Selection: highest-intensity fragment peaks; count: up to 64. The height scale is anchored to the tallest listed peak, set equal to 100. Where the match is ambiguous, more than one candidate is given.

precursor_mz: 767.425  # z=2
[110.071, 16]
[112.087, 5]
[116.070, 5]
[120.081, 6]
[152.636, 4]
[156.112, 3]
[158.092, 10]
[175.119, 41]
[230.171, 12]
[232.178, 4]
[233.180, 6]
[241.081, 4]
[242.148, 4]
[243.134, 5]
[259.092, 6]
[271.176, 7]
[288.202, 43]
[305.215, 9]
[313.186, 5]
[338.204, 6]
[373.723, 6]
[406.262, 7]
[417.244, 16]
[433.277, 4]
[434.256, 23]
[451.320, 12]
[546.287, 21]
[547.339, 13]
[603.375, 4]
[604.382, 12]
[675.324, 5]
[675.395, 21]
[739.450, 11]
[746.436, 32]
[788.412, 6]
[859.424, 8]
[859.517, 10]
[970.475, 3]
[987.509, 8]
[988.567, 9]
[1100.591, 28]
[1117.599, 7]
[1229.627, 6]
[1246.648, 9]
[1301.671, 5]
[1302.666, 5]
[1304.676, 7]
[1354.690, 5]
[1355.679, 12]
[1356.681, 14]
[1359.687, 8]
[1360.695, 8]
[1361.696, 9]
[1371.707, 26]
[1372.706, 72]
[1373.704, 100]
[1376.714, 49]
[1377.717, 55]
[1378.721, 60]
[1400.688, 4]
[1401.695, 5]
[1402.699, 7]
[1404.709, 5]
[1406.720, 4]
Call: [TMTpro]-ELQALEEELR
Certainty: secure, 99%
Modified residues: a TMTpro tag on the N-terminus | Formula: C60[13C]7H113N15[15N]2O23 | Calculated monoisotopic mass: 1532.8371 Da | Cleavages seen: 9 of 9 | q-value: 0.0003 | From protein: Tubulin epsilon and delta complex protein 1 (TEDC1, Q86SX3) | Position in protein: 364-373 | Organism: Homo sapiens
Peak labels: 175.119 y(1), 288.202 y(2), 417.244 y(3), 546.287 y(4), 675.324 y(5), 788.412 y(6), 987.509 y(8), 1100.591 y(9), 434.256 b(1), 547.339 b(2), 675.395 b(3), 746.436 b(4), 859.517 b(5), 988.567 b(6), 1117.599 b(7), 1246.648 b(8), 158.092 y(1)-NH3, 271.176 y(2)-NH3, 970.475 y(8)-NH3, 1229.627 b(8)-NH3, 406.262 a(1), 313.186 internal-LQA, 112.087 immonium R-NH3, 305.215 intact tag

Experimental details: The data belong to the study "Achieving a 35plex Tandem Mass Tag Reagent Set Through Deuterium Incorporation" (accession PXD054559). In terms of species, the sample is from Homo sapiens. Sample details: material: cells. The protease used was trypsin. The technique used to fragment the peptides was HCD.